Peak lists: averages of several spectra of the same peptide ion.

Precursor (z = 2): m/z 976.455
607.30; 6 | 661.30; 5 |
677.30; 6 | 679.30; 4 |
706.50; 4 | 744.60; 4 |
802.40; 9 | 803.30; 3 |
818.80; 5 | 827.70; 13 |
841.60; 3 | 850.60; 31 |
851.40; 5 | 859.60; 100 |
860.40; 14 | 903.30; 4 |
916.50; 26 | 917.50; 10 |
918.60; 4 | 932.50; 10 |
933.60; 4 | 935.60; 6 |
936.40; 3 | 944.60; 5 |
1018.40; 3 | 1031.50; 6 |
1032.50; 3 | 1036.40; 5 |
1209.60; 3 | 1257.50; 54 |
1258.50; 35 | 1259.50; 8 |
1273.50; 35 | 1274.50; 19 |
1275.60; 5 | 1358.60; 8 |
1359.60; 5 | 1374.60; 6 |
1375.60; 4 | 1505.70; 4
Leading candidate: FSPDM(ox)TPEDPIVMESIK (99%)
Modified residues: oxidation on M5
Molecular formula: C85H134N18O30S2
Theoretical neutral mass: 1950.8955 Da
Annotated peaks:
  607.30 y5
  677.30 b6-H2O
  706.50 y6
  802.40 y7-NH3
  803.30 y7-NH3 iso1
  850.60 y15-H2O^2
  859.60 y15^2
  903.30 b8-H2O
  916.50 y8
  917.50 y8 iso1
  1018.40 b9-H2O
  1031.50 y9
  1032.50 y9 iso1
  1036.40 b9
  1257.50 y11
  1258.50 y11 iso1
  1358.60 y12
  1359.60 y12 iso1
  1505.70 y13

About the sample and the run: Species sampled: Escherichia coli. Frag. method: CID. Expect fragment mass errors of up to 0.5 m/z.